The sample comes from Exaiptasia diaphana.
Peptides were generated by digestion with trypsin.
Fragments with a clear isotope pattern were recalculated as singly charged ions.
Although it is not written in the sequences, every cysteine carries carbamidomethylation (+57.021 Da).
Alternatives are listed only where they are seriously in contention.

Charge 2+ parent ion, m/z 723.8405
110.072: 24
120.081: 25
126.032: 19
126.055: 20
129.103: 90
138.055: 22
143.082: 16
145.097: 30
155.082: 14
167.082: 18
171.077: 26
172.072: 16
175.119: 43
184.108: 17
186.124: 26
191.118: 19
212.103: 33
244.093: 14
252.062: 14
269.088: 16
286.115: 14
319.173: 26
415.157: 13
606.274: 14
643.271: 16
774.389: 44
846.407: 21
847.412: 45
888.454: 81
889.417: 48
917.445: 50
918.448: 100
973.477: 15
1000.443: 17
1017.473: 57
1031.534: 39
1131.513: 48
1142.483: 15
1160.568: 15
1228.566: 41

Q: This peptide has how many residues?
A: 13 residues long.

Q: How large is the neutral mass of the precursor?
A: That works out to 1445.666 Da: (m/z − 1.00728) × 2.

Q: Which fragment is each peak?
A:
120.081	imm(F)
175.119	y1
191.118	a2
319.173	y3
606.274	y11-NH3++
774.389	y7
889.417	y8
1000.443	y9-NH3
1017.473	y9
1131.513	y10
1228.566	y11

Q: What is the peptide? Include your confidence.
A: FAPNQDNNNLGSR
Chance of being right: 99%

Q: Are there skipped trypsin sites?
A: None.

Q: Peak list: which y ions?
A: y1, y3, y7, y8, y9, y10 and y11.

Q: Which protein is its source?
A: EF-hand domain-containing protein (A0A913WWX4), residues 232 to 244.